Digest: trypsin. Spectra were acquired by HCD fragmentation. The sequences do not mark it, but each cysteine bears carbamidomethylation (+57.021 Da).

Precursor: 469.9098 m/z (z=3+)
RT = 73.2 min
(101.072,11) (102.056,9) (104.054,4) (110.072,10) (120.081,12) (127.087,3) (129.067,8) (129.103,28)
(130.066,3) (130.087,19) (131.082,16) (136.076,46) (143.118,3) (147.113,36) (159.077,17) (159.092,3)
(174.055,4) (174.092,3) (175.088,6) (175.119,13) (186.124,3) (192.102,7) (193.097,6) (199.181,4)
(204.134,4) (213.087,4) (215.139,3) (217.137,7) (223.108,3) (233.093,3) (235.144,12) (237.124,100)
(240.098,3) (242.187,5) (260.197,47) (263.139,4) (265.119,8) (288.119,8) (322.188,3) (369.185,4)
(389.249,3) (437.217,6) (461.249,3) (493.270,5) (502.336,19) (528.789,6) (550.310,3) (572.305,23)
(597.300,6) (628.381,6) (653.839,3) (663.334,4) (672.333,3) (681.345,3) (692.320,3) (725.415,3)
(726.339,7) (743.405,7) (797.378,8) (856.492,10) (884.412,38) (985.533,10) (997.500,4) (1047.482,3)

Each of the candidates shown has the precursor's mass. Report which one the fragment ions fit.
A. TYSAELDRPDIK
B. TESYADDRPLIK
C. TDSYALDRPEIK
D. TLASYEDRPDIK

The answer is A.

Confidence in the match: 99%
Peak annotations:
imm(E): 102.056
y1-H2O: 129.103
y1-NH3: 130.087
internal SA-CO: 131.082
imm(Y): 136.076
y1: 147.113
internal SA: 159.077
internal PD: 213.087
a2: 237.124
y2-H2O: 242.187
y2: 260.197
b2: 265.119
internal SAE: 288.119
y8^2+: 493.270
y9^2+: 528.789
y10^2+: 572.305
y5: 628.381
y11^2+: 653.839
y6: 743.405
y7: 856.492
y8: 985.533